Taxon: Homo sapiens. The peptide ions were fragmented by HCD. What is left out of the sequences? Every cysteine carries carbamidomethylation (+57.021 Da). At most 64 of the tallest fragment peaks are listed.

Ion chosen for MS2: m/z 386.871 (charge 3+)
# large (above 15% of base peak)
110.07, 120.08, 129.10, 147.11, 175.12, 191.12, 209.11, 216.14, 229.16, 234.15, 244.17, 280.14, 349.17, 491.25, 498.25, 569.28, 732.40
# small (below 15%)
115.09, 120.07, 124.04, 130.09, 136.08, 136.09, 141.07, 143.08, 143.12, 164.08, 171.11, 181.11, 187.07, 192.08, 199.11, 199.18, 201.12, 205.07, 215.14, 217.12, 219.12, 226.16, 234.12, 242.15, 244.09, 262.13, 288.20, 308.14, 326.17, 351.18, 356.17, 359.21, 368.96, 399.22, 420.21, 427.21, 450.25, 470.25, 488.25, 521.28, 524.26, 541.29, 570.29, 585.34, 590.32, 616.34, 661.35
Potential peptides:
1. AFAHAAVAADSK (confident)
Chemical formula: C51H79N15O16 | Calculated mass: 1157.5829 Da | Matched intensity: 71% | Source protein: Glutathione hydrolase 5 proenzyme (GGT5, P36269) | Stretches of unproven order: A1-F2, A3-H4
Peak identities:
imm. H	110.07
int(AA-CO)	115.09
imm. F	120.08
y1-H2O	129.10
y1-NH3	130.09
int(AA)	143.08
int(AV-CO)	143.12
y1	147.11
int(AV)	171.11
int(AH-CO)	181.11
int(AD)	187.07
a2	191.12
int(AH)	209.11
y2-H2O	216.14
y2-NH3	217.12
b2	219.12
y2	234.15
int(AAV)	242.15
int(AHA)	280.14
y3	349.17
int(AHAA)	351.18
int(FAH)	356.17
a4	399.22
y4	420.21
b4	427.21
y5	491.25
b5	498.25
a6	541.29
b6	569.28
y6	590.32
y7	661.35
y8	732.40